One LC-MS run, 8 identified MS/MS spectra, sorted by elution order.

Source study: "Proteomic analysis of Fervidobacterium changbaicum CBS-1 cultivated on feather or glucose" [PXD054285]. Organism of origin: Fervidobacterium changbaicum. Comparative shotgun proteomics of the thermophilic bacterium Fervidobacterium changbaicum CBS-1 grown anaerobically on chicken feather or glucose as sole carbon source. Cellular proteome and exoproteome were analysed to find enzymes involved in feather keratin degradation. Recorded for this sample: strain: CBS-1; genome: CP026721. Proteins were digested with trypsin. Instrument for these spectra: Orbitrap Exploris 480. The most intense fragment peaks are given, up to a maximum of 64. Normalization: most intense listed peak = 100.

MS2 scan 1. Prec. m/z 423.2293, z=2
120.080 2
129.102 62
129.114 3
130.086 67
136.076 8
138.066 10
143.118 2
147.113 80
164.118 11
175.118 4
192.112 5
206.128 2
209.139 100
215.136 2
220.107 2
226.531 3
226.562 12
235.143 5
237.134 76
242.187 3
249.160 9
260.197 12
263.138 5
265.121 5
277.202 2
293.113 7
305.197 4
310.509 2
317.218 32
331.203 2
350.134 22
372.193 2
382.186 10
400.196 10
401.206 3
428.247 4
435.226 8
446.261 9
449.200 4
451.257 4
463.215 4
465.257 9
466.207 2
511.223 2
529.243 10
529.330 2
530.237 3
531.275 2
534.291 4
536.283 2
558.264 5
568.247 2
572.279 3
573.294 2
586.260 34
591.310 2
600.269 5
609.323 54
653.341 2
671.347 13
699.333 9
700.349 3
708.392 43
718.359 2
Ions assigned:
m/z 129.102: y1-H2O
m/z 130.086: y1-NH3
m/z 136.076: immonium Y
m/z 147.113: y1
m/z 209.139: a2
m/z 235.143: internal VY-CO
m/z 237.134: b2
m/z 242.187: y2-H2O
m/z 260.197: y2
m/z 263.138: internal VY
m/z 265.121: b4 2+
m/z 293.113: internal YE
m/z 317.218: y3
m/z 350.134: internal YEG
m/z 382.186: b3-H2O
m/z 400.196: b3
m/z 428.247: y4-H2O
m/z 446.261: y4
m/z 449.200: internal VYEG
m/z 463.215: internal YEGL
m/z 529.243: b4
m/z 558.264: a5
m/z 568.247: b5-H2O
m/z 586.260: b5
m/z 591.310: y5-H2O
m/z 609.323: y5
m/z 708.392: y6
Potential peptides:
1. HVYEGLK [very strong, 99%]
Theoretical neutral mass: 844.4443 Da | Source protein: Peptide ABC transporter substrate-binding protein (CBS1_00730, A0ABX5QPV6) | Species: Fervidobacterium changbaicum

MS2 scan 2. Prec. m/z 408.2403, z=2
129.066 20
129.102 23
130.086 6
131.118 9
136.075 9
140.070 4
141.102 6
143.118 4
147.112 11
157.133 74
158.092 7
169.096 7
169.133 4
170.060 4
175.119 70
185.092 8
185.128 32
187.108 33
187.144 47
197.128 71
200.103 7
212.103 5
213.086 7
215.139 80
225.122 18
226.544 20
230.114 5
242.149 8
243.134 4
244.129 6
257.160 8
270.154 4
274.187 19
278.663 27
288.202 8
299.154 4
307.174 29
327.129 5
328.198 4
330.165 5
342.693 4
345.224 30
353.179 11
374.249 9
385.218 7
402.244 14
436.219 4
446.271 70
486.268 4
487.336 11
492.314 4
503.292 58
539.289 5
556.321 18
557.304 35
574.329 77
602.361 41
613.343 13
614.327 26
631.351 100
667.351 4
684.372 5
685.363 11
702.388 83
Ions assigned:
m/z 157.133: a2
m/z 158.092: y1-NH3
m/z 175.119: y1
m/z 185.128: b2
m/z 288.202: y2
m/z 307.174: y5-H2O 2+
m/z 342.693: y6-H2O 2+
m/z 385.218: y3-NH3
m/z 402.244: y3
m/z 486.268: y4-NH3
m/z 503.292: y4
m/z 613.343: y5-H2O
m/z 614.327: y5-NH3
m/z 631.351: y5
m/z 684.372: y6-H2O
m/z 685.363: y6-NH3
m/z 702.388: y6
Potential peptides:
1. LAQTNLR [very strong, 99%]
Theoretical neutral mass: 814.4661 Da | Source protein: SPFH/Band 7/PHB domain protein (CBS1_01290, A0ABX5QPZ8) | Species: Fervidobacterium changbaicum

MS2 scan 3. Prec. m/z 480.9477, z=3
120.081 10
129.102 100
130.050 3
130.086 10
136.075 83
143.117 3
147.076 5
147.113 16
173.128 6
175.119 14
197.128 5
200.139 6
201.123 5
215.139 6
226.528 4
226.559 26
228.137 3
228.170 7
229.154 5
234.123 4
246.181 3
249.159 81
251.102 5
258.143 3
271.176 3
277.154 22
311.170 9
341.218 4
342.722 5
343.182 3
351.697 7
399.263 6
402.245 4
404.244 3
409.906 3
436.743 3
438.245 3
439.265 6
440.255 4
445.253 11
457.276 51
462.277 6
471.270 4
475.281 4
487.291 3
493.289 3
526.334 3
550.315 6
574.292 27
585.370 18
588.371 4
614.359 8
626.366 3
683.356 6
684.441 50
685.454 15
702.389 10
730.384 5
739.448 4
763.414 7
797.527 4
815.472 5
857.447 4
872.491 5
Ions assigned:
m/z 175.119: y1
m/z 343.182: y6-NH3 2+
m/z 351.697: y6 2+
m/z 436.743: y8 2+
m/z 438.245: b5-H2O
m/z 445.253: y4
m/z 493.289: y9 2+
m/z 550.315: y10 2+
m/z 574.292: y5
m/z 614.359: y11 2+
m/z 626.366: b7
m/z 702.389: y6
m/z 739.448: b8
m/z 815.472: y7
m/z 872.491: y8
Potential peptides:
1. GGVKNLGLKENGVR [very strong, 99%]
Theoretical neutral mass: 1439.8209 Da | Source protein: BMP family ABC transporter substrate-binding protein (CBS1_08005, A0ABX5QT34) | Species: Fervidobacterium changbaicum

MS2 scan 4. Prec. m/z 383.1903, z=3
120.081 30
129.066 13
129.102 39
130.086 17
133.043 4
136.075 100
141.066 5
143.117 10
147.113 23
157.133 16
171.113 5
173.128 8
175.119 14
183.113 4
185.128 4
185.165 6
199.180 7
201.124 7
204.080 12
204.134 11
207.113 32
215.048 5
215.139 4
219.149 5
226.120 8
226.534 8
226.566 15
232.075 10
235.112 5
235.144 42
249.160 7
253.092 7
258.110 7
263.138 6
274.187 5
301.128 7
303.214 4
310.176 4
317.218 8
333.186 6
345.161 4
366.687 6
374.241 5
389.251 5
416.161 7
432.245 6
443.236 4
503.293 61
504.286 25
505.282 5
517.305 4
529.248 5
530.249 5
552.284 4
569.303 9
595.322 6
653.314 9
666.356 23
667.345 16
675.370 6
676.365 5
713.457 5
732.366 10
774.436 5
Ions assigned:
m/z 129.102: y1-H2O
m/z 130.086: y1-NH3
m/z 133.043: immonium C(cam)
m/z 136.075: immonium Y
m/z 147.113: y1
m/z 204.080: a2
m/z 204.134: y2
m/z 232.075: b2
m/z 317.218: y3
m/z 345.161: internal C(cam)AL
m/z 366.687: y6 2+
m/z 432.245: y4
m/z 530.249: y9-NH3 2+
m/z 569.303: y5
m/z 732.366: y6
Potential peptides:
1. AC(cam)ALYHDIGK [very strong, 99%]
Theoretical neutral mass: 1146.5492 Da | Source protein: HDIG domain-containing protein (CBS1_03005, A0ABX5QR19) | Species: Fervidobacterium changbaicum

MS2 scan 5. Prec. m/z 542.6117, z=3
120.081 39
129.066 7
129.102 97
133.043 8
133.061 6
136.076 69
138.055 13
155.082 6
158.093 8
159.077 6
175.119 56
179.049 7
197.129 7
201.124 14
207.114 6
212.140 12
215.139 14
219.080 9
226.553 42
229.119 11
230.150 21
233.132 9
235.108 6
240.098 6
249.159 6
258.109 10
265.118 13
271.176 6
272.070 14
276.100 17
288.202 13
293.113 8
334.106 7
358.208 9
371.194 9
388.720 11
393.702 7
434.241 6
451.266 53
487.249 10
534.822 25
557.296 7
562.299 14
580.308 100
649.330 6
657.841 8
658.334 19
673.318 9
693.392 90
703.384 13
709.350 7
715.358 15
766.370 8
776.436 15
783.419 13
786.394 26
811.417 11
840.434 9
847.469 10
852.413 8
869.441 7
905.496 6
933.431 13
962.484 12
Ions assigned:
m/z 136.076: immonium Y
m/z 158.093: y1-NH3
m/z 175.119: y1
m/z 201.124: internal ID-CO
m/z 212.140: b2-H2O
m/z 219.080: internal AM(ox)
m/z 229.119: internal ID
m/z 230.150: b2
m/z 240.098: internal QE-H2O
m/z 258.109: internal QE
m/z 265.118: internal EY-CO
m/z 271.176: y2-NH3
m/z 288.202: y2
m/z 293.113: internal EY
m/z 334.106: internal DAM(ox)
m/z 358.208: b3
m/z 371.194: internal QEI
m/z 393.702: b7 2+
m/z 434.241: y3-NH3
m/z 451.266: y3
m/z 487.249: b4
m/z 562.299: y4-H2O
m/z 580.308: y4
m/z 693.392: y5
m/z 715.358: b6
m/z 786.394: b7
m/z 840.434: y6
m/z 847.469: y7-CH4SO
m/z 869.441: b8-CH4SO
m/z 933.431: b8
Potential peptides:
1. TKQEIDAM(ox)IEYIR [very strong, 98%]
Theoretical neutral mass: 1624.8131 Da | Source protein: L-lysine 2,3-aminomutase (ablA, A0ABX5QU99) | Species: Fervidobacterium changbaicum

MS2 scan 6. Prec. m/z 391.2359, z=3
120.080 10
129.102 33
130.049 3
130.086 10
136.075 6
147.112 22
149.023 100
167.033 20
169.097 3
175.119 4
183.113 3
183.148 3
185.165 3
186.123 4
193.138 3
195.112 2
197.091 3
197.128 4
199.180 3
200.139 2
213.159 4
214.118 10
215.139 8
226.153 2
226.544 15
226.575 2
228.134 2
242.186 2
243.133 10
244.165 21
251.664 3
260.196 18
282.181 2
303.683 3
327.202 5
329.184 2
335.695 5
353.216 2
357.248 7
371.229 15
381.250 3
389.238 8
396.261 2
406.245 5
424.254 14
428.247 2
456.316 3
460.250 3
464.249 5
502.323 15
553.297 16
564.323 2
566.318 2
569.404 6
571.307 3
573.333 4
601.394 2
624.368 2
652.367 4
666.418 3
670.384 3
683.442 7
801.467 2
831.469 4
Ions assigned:
m/z 129.102: y1-H2O
m/z 130.086: y1-NH3
m/z 147.112: y1
m/z 215.139: a2
m/z 242.186: y2-H2O
m/z 243.133: b2
m/z 251.664: y4 2+
m/z 260.196: y2
m/z 329.184: internal KAE
m/z 335.695: b6 2+
m/z 353.216: b3-H2O
m/z 371.229: b3
m/z 389.238: y3
m/z 424.254: b4-H2O
m/z 428.247: internal KAEV
m/z 502.323: y4
m/z 553.297: b5-H2O
m/z 571.307: b5
m/z 601.394: y5
m/z 652.367: b6-H2O
m/z 670.384: b6
m/z 801.467: y7
Potential peptides:
1. ELKAEVLELK [very strong, 99%]
Theoretical neutral mass: 1170.6860 Da | Source protein: Flavodoxin (CBS1_09955, A0AAE5XCB7) | Species: Fervidobacterium changbaicum

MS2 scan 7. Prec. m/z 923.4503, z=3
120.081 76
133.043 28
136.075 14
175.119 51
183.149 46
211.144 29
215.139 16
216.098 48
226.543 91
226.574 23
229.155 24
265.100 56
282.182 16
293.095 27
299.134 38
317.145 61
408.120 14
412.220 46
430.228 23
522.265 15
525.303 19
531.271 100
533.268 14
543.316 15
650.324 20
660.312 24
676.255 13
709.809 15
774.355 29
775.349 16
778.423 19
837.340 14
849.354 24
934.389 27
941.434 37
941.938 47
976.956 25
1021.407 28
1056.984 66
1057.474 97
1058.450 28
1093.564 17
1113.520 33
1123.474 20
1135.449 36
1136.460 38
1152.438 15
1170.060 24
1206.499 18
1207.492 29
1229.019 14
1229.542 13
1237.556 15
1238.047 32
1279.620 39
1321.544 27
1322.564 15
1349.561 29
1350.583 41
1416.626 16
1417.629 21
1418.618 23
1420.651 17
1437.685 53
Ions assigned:
m/z 120.081: immonium F
m/z 133.043: immonium C(cam)
m/z 175.119: y1
m/z 216.098: b2
m/z 299.134: b3-H2O
m/z 317.145: b3
m/z 412.220: b4-H2O
m/z 430.228: b4
m/z 522.265: y4
m/z 525.303: b5-H2O
m/z 543.316: b5
m/z 650.324: y5
m/z 778.423: y6
m/z 941.434: y18 2+
m/z 941.938: y18 2+ iso1
m/z 976.956: y19 2+
m/z 1056.984: y20 2+
m/z 1093.564: y9
m/z 1113.520: y21 2+
m/z 1170.060: y22 2+
m/z 1279.620: y11
m/z 1420.651: y13-NH3
m/z 1437.685: y13
Potential peptides:
1. TNTILIC(cam)AGGGC(cam)ISAGEESVKQAFER [very strong, 99%]
Theoretical neutral mass: 2767.3269 Da | Source protein: NADH-quinone oxidoreductase subunit NuoF (CBS1_03035, A0ABX5QRD5) | Species: Fervidobacterium changbaicum

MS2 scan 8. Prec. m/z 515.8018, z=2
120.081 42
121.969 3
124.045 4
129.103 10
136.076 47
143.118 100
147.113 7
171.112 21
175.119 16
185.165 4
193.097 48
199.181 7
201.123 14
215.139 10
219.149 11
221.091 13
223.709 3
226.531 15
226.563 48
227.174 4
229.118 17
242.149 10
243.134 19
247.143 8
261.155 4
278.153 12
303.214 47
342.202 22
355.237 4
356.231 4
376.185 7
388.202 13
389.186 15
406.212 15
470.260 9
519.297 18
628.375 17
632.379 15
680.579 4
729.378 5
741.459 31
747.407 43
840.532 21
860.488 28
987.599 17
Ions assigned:
m/z 129.103: y1-H2O
m/z 143.118: a2
m/z 147.113: y1
m/z 171.112: b2
m/z 278.153: y2
m/z 342.202: internal IID
m/z 388.202: y3-H2O
m/z 389.186: y3-NH3
m/z 406.212: y3
m/z 470.260: internal DLIQ
m/z 519.297: y4
m/z 632.379: y5
m/z 747.407: y6
m/z 860.488: y7
Potential peptides:
1. GIIDLIQMK [very strong, 99%]
Theoretical neutral mass: 1029.5893 Da | Source protein: Elongation factor G (fusA, A0ABX5QRR3) | Species: Fervidobacterium changbaicum